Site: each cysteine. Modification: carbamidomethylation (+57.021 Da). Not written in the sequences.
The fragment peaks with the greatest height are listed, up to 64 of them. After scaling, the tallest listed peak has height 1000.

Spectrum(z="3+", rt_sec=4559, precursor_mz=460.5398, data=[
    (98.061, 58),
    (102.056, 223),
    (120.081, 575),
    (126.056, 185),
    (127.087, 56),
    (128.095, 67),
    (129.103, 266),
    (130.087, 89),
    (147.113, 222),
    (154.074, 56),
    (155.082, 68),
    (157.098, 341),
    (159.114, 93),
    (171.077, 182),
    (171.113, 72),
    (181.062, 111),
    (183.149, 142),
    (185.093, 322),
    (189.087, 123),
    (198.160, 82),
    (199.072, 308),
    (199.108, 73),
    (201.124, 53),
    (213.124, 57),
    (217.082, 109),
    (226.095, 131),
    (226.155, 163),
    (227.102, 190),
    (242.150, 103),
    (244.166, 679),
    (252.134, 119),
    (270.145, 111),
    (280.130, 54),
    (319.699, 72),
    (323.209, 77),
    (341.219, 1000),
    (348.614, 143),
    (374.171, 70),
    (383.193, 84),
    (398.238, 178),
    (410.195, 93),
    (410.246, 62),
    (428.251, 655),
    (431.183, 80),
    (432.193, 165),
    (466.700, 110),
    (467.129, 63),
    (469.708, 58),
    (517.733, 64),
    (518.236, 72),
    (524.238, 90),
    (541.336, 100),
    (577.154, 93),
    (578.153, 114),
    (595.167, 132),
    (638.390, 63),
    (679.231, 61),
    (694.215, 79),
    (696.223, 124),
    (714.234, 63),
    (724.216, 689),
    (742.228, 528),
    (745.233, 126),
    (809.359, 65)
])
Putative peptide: ESVPEFPLSPPK plus an iron(III) ion in place of three protons (+52.911 Da), site not determined
Chance of being right: 0.90
Protein match: Stathmin (STMN1, P16949) | Protein's organism: Homo sapiens | Neutral mass: 1378.598 Da
Matched peaks: 102.06: a1, 120.08: imm(F), 129.10: y1-H2O, 130.09: y1-NH3, 147.11: y1, 157.10: internal-SP-CO, 171.11: y3(2+), 185.09: internal-SP, 189.09: a2, 199.07: b2-H2O, 201.12: internal-LS, 217.08: b2, 226.16: y2-H2O, 244.17: y2, 319.70: y6(2+), 323.21: y3-H2O, 341.22: y3, 428.25: y4, 541.34: y5, 577.15: b5-H2O, 638.39: y6, 714.23: a6, 724.22: b6-H2O, 742.23: b6

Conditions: The sample is from Homo sapiens. Experimental condition: time: 3 h; method: label-free. Protease for the digest: trypsin. Which fragmentation method? HCD.